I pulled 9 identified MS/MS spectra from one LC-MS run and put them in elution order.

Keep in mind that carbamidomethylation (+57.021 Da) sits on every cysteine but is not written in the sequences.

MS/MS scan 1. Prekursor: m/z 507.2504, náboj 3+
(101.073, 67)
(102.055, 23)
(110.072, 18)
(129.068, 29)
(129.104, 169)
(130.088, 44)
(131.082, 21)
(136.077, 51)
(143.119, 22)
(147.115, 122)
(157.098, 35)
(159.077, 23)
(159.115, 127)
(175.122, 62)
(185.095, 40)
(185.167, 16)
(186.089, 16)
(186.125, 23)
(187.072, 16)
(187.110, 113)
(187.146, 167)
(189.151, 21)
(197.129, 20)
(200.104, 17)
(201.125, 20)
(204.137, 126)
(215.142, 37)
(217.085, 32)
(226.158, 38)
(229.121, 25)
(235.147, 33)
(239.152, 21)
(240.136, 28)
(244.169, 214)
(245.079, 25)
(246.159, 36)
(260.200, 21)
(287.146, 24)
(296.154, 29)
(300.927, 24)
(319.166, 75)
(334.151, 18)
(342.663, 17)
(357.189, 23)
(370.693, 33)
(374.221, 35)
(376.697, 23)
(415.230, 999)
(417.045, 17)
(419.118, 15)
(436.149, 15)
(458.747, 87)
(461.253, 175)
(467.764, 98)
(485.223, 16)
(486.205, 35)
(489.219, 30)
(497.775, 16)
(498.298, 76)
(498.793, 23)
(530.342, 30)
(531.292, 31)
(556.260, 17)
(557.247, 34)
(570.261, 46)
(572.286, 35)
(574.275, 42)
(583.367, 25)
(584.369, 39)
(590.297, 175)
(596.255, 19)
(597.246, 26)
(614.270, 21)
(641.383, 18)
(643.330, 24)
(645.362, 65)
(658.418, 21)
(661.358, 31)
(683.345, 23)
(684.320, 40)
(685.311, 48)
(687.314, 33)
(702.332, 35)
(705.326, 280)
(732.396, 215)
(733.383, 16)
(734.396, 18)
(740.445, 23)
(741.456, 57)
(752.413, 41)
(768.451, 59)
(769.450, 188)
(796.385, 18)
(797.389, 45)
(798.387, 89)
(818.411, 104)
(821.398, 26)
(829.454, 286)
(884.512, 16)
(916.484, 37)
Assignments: 175.122 = y1, 246.159 = y2, 374.221 = y3, 461.253 = y4, 590.297 = y5, 705.326 = y6, 818.411 = y7, 574.275 = b5, 702.332 = b6, 357.189 = y3-17, 572.286 = y5-18, 687.314 = y6-18, 239.152 = b2-18, 240.136 = b2-17, 485.223 = b4-18, 486.205 = b4-17, 556.260 = b5-18, 557.247 = b5-17, 684.320 = b6-18, 685.311 = b6-17, 342.663 = b6-18(2+), 798.387 = b7-17, 101.073 = a1, 102.055 = immonium E
Top hit: QKMDAQLDESQAR
Estimated confidence: 99%
Modifications: none | Elemental formula: C60H102N20O24S | Theoretical neutral mass: 1518.7097 Da | Cleavages seen: 8 of 12 | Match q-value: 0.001 | Organism: Carnobacterium maltaromaticum

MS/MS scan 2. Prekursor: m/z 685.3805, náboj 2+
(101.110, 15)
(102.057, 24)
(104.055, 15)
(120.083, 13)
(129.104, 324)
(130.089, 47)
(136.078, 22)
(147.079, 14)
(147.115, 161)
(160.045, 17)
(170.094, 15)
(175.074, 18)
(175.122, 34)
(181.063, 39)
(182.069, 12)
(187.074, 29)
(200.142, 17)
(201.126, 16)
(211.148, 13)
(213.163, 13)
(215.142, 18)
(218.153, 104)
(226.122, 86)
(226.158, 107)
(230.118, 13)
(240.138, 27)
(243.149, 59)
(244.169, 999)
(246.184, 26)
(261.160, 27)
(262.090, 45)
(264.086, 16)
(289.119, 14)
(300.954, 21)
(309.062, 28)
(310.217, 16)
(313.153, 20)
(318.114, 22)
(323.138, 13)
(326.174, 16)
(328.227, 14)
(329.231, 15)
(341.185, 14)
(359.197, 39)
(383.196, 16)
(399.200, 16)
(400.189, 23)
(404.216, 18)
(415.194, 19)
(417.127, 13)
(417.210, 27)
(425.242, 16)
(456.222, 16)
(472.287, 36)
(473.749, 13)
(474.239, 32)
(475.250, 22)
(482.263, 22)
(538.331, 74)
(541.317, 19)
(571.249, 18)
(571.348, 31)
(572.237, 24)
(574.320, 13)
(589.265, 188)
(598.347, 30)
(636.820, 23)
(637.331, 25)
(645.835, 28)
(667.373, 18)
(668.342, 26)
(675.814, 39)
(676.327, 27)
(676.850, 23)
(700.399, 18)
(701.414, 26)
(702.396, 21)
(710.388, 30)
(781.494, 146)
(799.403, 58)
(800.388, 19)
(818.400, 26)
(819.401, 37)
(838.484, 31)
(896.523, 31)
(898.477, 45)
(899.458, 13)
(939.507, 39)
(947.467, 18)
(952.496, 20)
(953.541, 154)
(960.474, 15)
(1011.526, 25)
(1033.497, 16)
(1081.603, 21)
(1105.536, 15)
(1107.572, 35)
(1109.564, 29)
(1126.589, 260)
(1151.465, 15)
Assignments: 147.115 = y1, 244.169 = y2, 359.197 = y3, 472.287 = y4, 571.348 = y5, 781.494 = y7, 896.523 = y8, 953.541 = y9, 541.317 = y10(2+), 598.347 = y11(2+), 175.074 = b2, 289.119 = b3, 417.210 = b4, 474.239 = b5, 589.265 = b6, 799.403 = b8, 898.477 = b9, 1126.589 = b11, 129.104 = y1-18, 130.089 = y1-17, 226.158 = y2-18, 341.185 = y3-18, 399.200 = b4-18, 400.189 = b4-17, 456.222 = b5-18, 571.249 = b6-18, 572.237 = b6-17, 1109.564 = b11-17, 147.079 = a2, 211.148 = PI internal, 213.163 = IV internal, 243.149 = NK internal, 310.217 = PIV internal, 326.174 = DPI internal, 383.196 = GDPI internal, 538.331 = PIVLD internal, 101.110 = immonium K
Top hit: SSNKGDPIVLDPK
Estimated confidence: 99%
Modifications: none | Elemental formula: C59H100N16O21 | Theoretical neutral mass: 1368.7249 Da | Cleavages seen: 10 of 12 | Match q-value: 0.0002

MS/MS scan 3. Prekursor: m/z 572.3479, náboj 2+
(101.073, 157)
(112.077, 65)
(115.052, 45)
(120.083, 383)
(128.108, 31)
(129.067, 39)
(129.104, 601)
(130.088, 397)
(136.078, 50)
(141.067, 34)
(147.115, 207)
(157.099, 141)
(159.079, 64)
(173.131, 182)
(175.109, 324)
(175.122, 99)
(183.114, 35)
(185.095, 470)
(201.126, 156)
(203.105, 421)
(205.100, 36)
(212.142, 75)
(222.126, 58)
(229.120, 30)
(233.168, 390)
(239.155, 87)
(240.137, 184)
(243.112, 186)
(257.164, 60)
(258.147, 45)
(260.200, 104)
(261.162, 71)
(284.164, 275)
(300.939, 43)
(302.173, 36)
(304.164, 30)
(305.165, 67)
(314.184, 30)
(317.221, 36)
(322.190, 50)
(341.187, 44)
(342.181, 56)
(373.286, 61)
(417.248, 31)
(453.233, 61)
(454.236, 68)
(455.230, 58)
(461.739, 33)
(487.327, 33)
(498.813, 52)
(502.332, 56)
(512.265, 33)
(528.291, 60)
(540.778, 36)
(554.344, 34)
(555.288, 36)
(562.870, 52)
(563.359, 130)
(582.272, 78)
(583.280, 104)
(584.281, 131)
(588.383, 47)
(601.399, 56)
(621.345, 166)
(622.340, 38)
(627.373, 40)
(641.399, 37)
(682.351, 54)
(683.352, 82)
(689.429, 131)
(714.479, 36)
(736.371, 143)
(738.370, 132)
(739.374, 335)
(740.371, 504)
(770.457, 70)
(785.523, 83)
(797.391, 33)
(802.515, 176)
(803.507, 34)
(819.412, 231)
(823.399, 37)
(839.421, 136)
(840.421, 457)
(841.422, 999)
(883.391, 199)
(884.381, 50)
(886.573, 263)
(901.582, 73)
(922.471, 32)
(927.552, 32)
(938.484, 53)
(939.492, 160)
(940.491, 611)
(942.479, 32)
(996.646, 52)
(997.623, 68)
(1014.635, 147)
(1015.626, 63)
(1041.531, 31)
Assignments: 147.115 = y1, 260.200 = y2, 317.221 = y3, 487.327 = y5, 588.383 = y6, 689.429 = y7, 802.515 = y8, 901.582 = y9, 115.052 = b2, 243.112 = b3, 342.181 = b4, 129.104 = y1-18, 130.088 = y1-17, 101.073 = immonium Q
Top hit: GGQVLTTGLGLK
Estimated confidence: 90%
Modifications: none | Elemental formula: C50H90N14O16 | Theoretical neutral mass: 1142.6659 Da | Cleavages seen: 9 of 11 | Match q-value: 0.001 | Organism: Carnobacterium maltaromaticum

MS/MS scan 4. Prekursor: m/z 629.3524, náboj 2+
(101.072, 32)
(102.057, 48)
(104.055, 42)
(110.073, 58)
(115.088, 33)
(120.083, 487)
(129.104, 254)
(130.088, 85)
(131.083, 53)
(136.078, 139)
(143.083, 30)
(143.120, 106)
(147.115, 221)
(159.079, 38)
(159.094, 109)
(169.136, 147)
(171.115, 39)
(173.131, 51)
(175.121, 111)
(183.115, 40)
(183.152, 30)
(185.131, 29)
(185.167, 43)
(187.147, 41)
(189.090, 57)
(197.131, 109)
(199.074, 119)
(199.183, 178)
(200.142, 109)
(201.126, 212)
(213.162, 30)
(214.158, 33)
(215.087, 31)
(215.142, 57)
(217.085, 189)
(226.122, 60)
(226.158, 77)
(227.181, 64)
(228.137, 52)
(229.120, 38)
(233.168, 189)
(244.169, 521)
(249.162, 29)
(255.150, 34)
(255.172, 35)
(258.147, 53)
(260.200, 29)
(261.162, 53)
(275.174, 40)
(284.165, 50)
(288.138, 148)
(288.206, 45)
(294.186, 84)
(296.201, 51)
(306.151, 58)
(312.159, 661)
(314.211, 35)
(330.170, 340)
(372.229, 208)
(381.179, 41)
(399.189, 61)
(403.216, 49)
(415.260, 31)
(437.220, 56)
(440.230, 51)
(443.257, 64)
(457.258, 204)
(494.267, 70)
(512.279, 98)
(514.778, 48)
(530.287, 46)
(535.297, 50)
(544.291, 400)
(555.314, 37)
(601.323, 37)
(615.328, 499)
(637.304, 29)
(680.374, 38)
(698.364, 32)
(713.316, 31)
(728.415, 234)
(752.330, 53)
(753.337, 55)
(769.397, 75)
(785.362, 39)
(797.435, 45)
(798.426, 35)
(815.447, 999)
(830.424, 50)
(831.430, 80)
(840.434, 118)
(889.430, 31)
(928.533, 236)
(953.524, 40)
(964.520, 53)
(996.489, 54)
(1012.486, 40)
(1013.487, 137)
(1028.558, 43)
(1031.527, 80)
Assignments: 175.121 = y1, 457.258 = y4, 544.291 = y5, 615.328 = y6, 728.415 = y7, 815.447 = y8, 928.533 = y9, 217.085 = b2, 330.170 = b3, 443.257 = b4, 530.287 = b5, 440.230 = y4-17, 797.435 = y8-18, 798.426 = y8-17, 199.074 = b2-18, 312.159 = b3-18, 512.279 = b5-18, 189.090 = a2, 415.260 = a4, 131.083 = AS-28 internal, 159.079 = AS internal, 173.131 = IS-28 internal, 183.115 = IS-18 internal, 185.131 = LA internal, 187.147 = TL-28 internal, 197.131 = TL-18 internal, 199.183 = LI-28 internal, 201.126 = IS internal, 215.142 = TL internal, 227.181 = LI internal, 296.201 = LIS-18 internal, 314.211 = LIS internal
Top hit: DTLISLASPANR
Estimated confidence: 99%
Modifications: none | Elemental formula: C53H92N16O19 | Theoretical neutral mass: 1256.6725 Da | Cleavages seen: 8 of 11 | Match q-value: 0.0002 | Organism: Carnobacterium maltaromaticum

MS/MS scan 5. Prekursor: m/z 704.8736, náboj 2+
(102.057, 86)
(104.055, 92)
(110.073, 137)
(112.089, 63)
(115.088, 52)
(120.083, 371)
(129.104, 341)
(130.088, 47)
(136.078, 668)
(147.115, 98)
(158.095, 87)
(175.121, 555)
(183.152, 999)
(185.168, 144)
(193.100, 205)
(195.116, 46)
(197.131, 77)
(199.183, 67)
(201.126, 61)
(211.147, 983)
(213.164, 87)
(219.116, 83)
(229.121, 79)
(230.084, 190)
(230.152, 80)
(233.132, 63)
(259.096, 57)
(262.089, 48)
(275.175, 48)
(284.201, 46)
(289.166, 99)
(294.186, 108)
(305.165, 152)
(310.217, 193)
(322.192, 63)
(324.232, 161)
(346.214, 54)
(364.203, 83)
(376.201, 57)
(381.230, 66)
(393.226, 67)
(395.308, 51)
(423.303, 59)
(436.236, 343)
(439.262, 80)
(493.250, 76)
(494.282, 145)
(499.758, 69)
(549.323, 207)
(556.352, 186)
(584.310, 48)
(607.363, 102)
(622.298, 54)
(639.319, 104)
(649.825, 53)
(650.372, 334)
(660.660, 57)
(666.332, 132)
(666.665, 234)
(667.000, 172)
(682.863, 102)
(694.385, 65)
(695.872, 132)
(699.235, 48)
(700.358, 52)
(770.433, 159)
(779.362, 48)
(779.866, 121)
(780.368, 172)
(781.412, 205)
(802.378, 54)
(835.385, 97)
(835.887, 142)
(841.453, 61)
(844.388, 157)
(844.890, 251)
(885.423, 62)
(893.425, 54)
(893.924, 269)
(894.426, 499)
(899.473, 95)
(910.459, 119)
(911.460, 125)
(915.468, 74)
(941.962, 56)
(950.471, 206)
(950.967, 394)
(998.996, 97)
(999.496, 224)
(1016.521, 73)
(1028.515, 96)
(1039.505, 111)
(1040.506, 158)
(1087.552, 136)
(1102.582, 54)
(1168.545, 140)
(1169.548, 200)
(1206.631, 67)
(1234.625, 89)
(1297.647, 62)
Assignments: 175.121 = y1, 322.192 = y2, 393.226 = y3, 494.282 = y4, 607.363 = y5, 770.433 = y6, 899.473 = y7, 1028.515 = y8, 381.230 = b3, 639.319 = b5, 802.378 = b6, 915.468 = b7, 1016.521 = b8, 1087.552 = b9, 1234.625 = b10, 158.095 = y1-17, 305.165 = y2-17, 376.201 = y3-17, 364.203 = b3-17, 493.250 = b4-17, 622.298 = b5-17, 999.496 = b8-17, 499.758 = b8-18(2+), 197.131 = a2, 1206.631 = a10, 695.872 = precursor-18(2+), 102.057 = immonium E, 112.089 = immonium R-17, 120.083 = immonium F, 136.078 = immonium Y
Top hit: [-17.0265]-QLREEYLTAFR
Estimated confidence: 99%
Modifications: cyclisation to pyroglutamate on the N-terminus | Elemental formula: C64H97N17O19 | Theoretical neutral mass: 1407.7147 Da | Cleavages seen: 8 of 10 | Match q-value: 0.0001 | Organism: Carnobacterium maltaromaticum

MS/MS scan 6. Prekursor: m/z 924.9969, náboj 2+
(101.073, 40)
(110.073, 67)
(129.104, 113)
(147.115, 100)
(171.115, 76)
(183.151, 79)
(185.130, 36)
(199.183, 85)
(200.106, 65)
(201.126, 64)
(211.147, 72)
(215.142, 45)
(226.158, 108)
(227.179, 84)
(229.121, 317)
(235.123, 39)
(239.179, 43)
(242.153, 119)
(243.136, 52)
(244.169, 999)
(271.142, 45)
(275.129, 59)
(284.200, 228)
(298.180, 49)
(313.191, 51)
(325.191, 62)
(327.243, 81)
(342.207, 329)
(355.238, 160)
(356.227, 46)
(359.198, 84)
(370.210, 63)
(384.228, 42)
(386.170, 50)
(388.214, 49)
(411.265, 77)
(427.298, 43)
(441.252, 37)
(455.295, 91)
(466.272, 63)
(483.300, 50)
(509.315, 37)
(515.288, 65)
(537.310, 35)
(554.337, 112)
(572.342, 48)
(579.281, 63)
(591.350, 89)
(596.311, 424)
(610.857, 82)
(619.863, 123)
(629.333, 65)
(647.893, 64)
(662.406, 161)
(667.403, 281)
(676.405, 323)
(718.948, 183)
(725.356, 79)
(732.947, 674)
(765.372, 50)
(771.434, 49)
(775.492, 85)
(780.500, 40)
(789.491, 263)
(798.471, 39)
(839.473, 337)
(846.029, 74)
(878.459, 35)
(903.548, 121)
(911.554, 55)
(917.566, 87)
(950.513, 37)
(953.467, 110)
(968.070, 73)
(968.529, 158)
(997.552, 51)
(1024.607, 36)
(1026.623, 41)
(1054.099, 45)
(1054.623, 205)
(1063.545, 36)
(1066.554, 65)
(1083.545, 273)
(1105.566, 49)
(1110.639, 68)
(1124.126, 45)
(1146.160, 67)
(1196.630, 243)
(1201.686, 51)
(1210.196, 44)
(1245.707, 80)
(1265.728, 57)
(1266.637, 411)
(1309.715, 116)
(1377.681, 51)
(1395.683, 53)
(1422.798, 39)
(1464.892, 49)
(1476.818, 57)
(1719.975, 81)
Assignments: 147.115 = y1, 765.372 = y6, 878.459 = y7, 1266.637 = y10, 229.121 = b2, 342.207 = b3, 455.295 = b4, 129.104 = y1-18, 1377.681 = y11-17, 201.126 = a2, 427.298 = a4, 101.073 = immonium Q
Top hit: VELLQPYQINMEMIK
Estimated confidence: 90%
Modifications: none | Elemental formula: C83H137N19O24S2 | Theoretical neutral mass: 1847.9525 Da | Cleavages seen: 7 of 14 | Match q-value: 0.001 | Organism: Carnobacterium maltaromaticum
Probably co-isolated: LGIAQAIIHHPSLLILDEPLNGVDPK, 3+, precursor 925.21. Ions: 171.115 = b2, 244.169 = y2, 284.200 = b3, 355.238 = b4, 359.198 = y3, 483.300 = b5, 515.288 = y5, 554.337 = b6, 629.333 = y6, 839.473 = y8, 917.566 = b9, 1054.623 = b10, 1083.545 = y10, 1196.630 = y11, 1309.715 = y12, 1422.798 = y13, 1464.892 = b14, 1719.975 = y16

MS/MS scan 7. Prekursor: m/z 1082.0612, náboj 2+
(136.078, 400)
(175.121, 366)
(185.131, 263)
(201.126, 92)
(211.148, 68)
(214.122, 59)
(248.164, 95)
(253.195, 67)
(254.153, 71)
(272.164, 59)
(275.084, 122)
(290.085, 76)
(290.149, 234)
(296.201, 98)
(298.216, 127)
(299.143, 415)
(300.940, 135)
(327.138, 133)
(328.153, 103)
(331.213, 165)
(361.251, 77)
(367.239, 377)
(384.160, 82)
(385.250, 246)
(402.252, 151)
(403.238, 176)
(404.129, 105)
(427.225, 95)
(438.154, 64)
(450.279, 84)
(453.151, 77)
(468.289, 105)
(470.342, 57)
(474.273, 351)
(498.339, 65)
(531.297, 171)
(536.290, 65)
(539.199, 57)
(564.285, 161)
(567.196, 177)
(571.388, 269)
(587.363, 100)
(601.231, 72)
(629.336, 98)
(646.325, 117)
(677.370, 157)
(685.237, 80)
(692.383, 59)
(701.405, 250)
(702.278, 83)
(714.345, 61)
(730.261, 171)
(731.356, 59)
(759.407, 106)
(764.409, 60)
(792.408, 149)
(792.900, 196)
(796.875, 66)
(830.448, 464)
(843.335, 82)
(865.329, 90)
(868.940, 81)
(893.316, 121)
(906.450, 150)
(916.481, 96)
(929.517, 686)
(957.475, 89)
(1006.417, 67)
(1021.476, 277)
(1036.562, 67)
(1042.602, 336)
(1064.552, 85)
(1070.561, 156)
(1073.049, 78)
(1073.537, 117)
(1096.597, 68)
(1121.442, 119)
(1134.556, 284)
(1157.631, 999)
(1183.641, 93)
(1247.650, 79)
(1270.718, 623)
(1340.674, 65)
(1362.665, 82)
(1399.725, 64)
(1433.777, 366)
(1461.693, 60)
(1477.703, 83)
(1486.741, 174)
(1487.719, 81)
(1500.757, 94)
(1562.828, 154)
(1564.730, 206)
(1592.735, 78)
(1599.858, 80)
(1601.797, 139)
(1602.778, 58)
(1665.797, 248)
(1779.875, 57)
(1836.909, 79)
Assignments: 175.121 = y1, 331.213 = y3, 402.252 = y4, 531.297 = y5, 646.325 = y6, 759.407 = y7, 906.450 = y8, 1021.476 = y9, 1134.556 = y10, 1247.650 = y11, 1362.665 = y12, 1477.703 = y13, 1564.730 = y14, 1665.797 = y15, 185.131 = b2, 298.216 = b3, 385.250 = b4, 498.339 = b5, 916.481 = b9, 957.475 = y9-64, 1070.561 = y10-64, 1183.641 = y11-64, 1601.797 = y15-64, 367.239 = b4-18, 470.342 = a5, 1073.049 = precursor-18(2+), 1073.537 = precursor-17(2+), 254.153 = ALS-18 internal, 272.164 = ALS internal
Top hit: IALSLTSDDILDM[+15.9949]LDEAGVR
Estimated confidence: 99%
Modifications: oxidation on M13 | Elemental formula: C91H155N23O35S | Theoretical neutral mass: 2162.0777 Da | Cleavages seen: 17 of 19 | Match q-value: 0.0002 | Organism: Carnobacterium maltaromaticum
Probably co-isolated: YYGGCEYIDIVENLAIDR, 2+, precursor 1082.02. Ions: 290.149 = y2, 327.138 = b2, 384.160 = b3, 403.238 = y3, 474.273 = y4, 587.363 = y5, 701.405 = y6, 730.261 = b6, 830.448 = y7, 929.517 = y8, 1006.417 = b8, 1042.602 = y9, 1121.442 = b9, 1157.631 = y10, 1270.718 = y11, 1433.777 = y12, 1562.828 = y13, 1779.875 = y15, 1836.909 = y16

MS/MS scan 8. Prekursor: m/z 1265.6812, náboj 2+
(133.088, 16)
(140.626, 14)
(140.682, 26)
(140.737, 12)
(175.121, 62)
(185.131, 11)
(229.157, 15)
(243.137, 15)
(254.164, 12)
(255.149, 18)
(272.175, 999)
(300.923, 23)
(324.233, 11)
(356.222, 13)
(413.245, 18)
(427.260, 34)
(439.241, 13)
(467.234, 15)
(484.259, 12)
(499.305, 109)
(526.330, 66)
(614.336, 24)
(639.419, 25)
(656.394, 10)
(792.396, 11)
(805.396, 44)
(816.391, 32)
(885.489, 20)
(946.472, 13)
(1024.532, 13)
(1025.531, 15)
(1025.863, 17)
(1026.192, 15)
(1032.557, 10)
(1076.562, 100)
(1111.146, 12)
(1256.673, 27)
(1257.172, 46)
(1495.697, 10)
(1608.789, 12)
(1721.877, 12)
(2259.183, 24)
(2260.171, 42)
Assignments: 175.121 = y1, 272.175 = y2, 656.394 = y5, 1076.562 = y9, 946.472 = y16(2+), 243.137 = b2, 356.222 = b3, 427.260 = b4, 526.330 = b5, 639.419 = b6, 2259.183 = b20, 254.164 = y2-18, 255.149 = y2-17, 1256.673 = precursor-18(2+), 1257.172 = precursor-17(2+), 2260.171 = b20 13C
Top hit: EIIAVIPEEFVVDGFSEIRDPR
Estimated confidence: 90%
Modifications: none | Elemental formula: C115H180N28O36 | Theoretical neutral mass: 2529.3115 Da | Cleavages seen: 9 of 21 | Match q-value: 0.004 | Organism: Carnobacterium maltaromaticum
Probably co-isolated: ALANNPDILLM[+15.9949]DEAFSALDPLNR, 2+, precursor 1265.16. Ions: 185.131 = b2, 484.259 = b5, 499.305 = y4, 614.336 = y5, 885.489 = y8, 1032.557 = y9

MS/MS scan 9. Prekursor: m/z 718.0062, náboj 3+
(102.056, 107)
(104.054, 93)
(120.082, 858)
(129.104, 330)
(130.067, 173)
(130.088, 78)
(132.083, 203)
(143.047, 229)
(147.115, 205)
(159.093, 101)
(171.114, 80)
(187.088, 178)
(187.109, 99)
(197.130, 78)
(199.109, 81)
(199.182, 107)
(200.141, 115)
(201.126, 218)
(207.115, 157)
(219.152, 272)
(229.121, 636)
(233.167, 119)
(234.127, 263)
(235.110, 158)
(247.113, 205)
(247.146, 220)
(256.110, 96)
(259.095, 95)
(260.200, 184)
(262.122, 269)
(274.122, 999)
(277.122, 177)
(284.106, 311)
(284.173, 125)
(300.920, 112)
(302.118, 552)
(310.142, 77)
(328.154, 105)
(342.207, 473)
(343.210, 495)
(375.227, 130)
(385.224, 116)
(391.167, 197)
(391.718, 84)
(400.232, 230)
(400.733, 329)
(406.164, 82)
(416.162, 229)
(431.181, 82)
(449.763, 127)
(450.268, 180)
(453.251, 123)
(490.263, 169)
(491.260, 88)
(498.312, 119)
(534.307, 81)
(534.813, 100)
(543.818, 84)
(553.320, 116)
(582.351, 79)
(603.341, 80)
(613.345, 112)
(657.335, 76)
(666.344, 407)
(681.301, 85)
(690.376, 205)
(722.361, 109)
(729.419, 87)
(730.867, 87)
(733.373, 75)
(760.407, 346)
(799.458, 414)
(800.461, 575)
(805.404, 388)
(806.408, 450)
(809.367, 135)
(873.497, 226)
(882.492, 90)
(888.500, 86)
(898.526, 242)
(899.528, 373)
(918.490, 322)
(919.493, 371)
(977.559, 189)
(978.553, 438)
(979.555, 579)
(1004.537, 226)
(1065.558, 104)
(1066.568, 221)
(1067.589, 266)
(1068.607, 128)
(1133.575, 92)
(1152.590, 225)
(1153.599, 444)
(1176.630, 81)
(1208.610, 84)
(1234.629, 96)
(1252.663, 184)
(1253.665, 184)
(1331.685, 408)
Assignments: 147.115 = y1, 284.173 = y2, 385.224 = y3, 498.312 = y4, 760.407 = y6, 873.497 = y7, 1004.537 = y8, 1133.575 = y9, 1234.629 = y10, 1331.685 = y11, 666.344 = y11(2+), 730.867 = y12(2+), 302.118 = b2, 416.162 = b3, 129.104 = y1-18, 130.088 = y1-17, 657.335 = y11-18(2+), 284.106 = b2-18, 274.122 = a2, 310.142 = EPT-18 internal, 328.154 = EPT internal, 391.167 = NFE internal, 406.164 = FEE internal, 102.056 = immonium E, 104.054 = immonium M, 120.082 = immonium F, 159.093 = immonium W
Top hit: DWNFEEPTEMIFDLTHK
Estimated confidence: 99%
Modifications: none | Elemental formula: C98H138N22O31S | Theoretical neutral mass: 2150.9619 Da | Cleavages seen: 13 of 16 | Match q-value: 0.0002 | Organism: Carnobacterium maltaromaticum
Probably co-isolated: VFAKPANAVVSFIDSIDDLK, 3+, precursor 717.06. Ions: 247.146 = b2, 260.200 = y2, 375.227 = y3, 603.341 = y5, 690.376 = y6, 799.458 = b8, 805.404 = y7, 898.526 = b9, 918.490 = y8, 1065.558 = y9, 1152.590 = y10

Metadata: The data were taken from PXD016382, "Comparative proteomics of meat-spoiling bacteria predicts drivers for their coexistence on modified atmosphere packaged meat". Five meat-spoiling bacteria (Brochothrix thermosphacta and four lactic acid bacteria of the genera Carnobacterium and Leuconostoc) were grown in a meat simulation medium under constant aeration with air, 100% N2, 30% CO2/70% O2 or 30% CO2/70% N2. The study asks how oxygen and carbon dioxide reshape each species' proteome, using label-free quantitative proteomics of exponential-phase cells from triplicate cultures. Recorded for this sample: material: bacterial cells; medium: meat simulation medium; time: exponential growth phase. The protease here was trypsin. MS instrument: Q Exactive HF-X | fragmentation: HCD.